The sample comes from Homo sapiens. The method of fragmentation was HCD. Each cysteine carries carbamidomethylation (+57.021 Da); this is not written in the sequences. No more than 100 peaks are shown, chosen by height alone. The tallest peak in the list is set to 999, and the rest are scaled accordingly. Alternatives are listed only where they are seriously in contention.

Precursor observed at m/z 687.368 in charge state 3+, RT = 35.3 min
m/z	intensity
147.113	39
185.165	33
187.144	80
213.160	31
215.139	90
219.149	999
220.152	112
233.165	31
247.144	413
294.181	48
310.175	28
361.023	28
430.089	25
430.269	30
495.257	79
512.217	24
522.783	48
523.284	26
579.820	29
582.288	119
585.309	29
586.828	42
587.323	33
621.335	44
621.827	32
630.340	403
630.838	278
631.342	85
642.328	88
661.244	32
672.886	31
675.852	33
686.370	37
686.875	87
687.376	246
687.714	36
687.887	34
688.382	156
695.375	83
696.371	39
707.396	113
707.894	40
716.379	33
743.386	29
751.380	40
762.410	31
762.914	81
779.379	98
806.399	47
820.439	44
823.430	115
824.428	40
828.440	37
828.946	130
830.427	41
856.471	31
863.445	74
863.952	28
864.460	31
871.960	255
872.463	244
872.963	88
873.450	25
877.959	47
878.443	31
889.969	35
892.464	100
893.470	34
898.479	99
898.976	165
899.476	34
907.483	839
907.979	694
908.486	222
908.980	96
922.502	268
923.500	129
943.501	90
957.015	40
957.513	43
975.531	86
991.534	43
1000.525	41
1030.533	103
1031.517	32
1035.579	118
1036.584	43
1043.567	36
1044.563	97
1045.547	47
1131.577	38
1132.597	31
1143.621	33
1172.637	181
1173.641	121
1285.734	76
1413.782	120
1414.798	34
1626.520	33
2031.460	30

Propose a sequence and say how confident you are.
FVASNQGALHIVQLSGGSFK
Probability: 99%

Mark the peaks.
a2 at 219.15; y18 2+ at 907.48; y18 2+ isotope at 907.98; b2 at 247.14; y9 at 922.50; y17 2+ at 871.96; y17 2+ isotope at 872.46; y18 2+ 2nd isotope at 908.49; y11 at 1172.64; y18-NH3 2+ at 898.98; y9 isotope at 923.50; y11 isotope at 1173.64; y14 at 1413.78; y6 at 582.29; y10 at 1035.58; y8 at 823.43; y14 2+ at 707.40; a2 isotope at 220.15; y18-H2O 2+ at 898.48; y18 2+ 3rd isotope at 908.98; y17 2+ 2nd isotope at 872.96; y7 at 695.38; y15-NH3 2+ at 762.91; y5 at 495.26; y12 at 1285.73; y17-NH3 2+ at 863.45; y2 at 294.18; y8-NH3 at 806.40; y19 2+ isotope at 957.51; y10 isotope at 1036.58; y11 2+ at 586.83; y8 isotope at 824.43; y14 2+ isotope at 707.89; y19 2+ at 957.02; y1 at 147.11; y16 2+ at 828.44; y18-NH3 2+ isotope at 899.48; internal IV-CO at 185.17; y17-NH3 2+ 2nd isotope at 864.46; internal IV at 213.16; y15-H2O 2+ at 762.41; y17-NH3 2+ isotope at 863.95

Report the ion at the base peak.
It is a2 at m/z 219.149: the first 2 residues (FV), charge 1+, minus CO.

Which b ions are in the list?
b2.

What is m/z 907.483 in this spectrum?
Identity of m/z 907.483: y18 2+ - the last 18 residues (ASNQGALHIVQLSGGSFK), charge 2+.